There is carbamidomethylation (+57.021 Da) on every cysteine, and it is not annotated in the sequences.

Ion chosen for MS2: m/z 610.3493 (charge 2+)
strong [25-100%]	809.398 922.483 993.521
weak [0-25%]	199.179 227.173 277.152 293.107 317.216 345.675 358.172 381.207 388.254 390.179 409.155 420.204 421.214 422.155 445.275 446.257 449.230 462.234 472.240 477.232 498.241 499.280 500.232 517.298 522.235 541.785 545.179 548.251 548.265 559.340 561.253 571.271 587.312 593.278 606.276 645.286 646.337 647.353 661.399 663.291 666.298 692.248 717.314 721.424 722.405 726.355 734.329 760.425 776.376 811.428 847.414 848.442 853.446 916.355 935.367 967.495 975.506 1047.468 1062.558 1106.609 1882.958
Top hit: IIALYEEAGIK [50%] or LIALYEEAGIK [50%]
The I/L forms fit the peaks equally well.
Measured neutral mass: 1218.684 Da
What each peak is for the leading candidate:
- y9, 993.521
- y7, 809.398
- y8, 922.483
- y4, 388.254
- y6, 646.337
- y5, 517.298
- internal-ALYE, 477.232
- b2, 227.173
- internal-YEE, 422.155
- y10, 1106.609
- y3, 317.216
- y9-18, 975.506
- internal-LY, 277.152
- a2, 199.179
- y5-18, 499.280

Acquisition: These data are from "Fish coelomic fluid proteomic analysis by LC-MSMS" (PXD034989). Cleaved with trypsin. The instrument in this experiment was timsTOF Pro.